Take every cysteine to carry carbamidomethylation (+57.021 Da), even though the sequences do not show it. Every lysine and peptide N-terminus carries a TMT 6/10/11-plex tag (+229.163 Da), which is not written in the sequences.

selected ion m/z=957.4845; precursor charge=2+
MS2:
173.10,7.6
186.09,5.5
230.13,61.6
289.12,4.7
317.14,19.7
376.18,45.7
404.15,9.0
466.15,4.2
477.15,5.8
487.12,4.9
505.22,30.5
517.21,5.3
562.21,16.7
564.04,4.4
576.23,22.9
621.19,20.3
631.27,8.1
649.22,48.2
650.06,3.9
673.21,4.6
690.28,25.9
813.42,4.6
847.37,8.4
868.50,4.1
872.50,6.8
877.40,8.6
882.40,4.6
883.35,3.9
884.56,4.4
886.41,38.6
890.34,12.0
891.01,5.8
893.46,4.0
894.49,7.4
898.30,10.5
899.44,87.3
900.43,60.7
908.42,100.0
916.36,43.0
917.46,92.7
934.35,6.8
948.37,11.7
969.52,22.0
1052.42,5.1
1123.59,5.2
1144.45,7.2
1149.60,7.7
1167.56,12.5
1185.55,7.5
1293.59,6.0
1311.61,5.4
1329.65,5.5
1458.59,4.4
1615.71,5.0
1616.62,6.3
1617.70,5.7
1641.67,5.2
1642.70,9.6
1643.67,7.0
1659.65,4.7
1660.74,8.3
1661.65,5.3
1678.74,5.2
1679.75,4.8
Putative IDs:
1. SSTGSPTS(ph)PLNAEK 98%
PTMs: phosphorylation on S8; Elemental formula: C72[13C]8H135N18[15N]2O31P; Calculated monoisotopic mass: 1912.9549 Da; Precursor mass error: -0.2 ppm; From protein: Myosin light chain kinase, smooth muscle (MYLK, Q15746); Residues: 1772-1785; Measured neutral mass: 1912.954 Da
Peak identities:
* 289.12 = a1
* 317.14 = b1
* 376.18 = y1 or a2
* 404.15 = b2
* 477.15 = a3
* 487.12 = b3-H2O
* 505.22 = y2 or b3
* 562.21 = b4
* 576.23 = y3
* 621.19 = a5
* 631.27 = b5-H2O
* 649.22 = b5
* 650.06 = b5 M+1
* 673.21 = y4-NH3
* 690.28 = y4
* 847.37 = b7
* 882.40 = y6-H2O
* 908.42 = parent-H3PO4 2+
* 916.36 = b8-H3PO4
* 948.37 = parent-H2O 2+
* 969.52 = y7-H3PO4
* 1167.56 = y9-H3PO4

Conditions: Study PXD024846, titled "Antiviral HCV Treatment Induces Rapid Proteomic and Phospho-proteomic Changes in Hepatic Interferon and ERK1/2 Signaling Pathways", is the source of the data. The biological source of the sample is Homo sapiens. The study asks how the liver proteome and phosphoproteome change when chronic hepatitis C is treated with direct-acting antivirals. Paired liver biopsies from 8 patients, taken before and immediately after treatment, were TMT-labelled and analysed for global proteins and phosphopeptides. Sample details: material: liver biopsy; clinical group: chronic hepatitis C virus infection; treatment: before and after direct-acting antiviral therapy mixed in TMT plex. The measurements were made on Orbitrap Fusion. The fragment scans are low resolution (about ±0.5 m/z).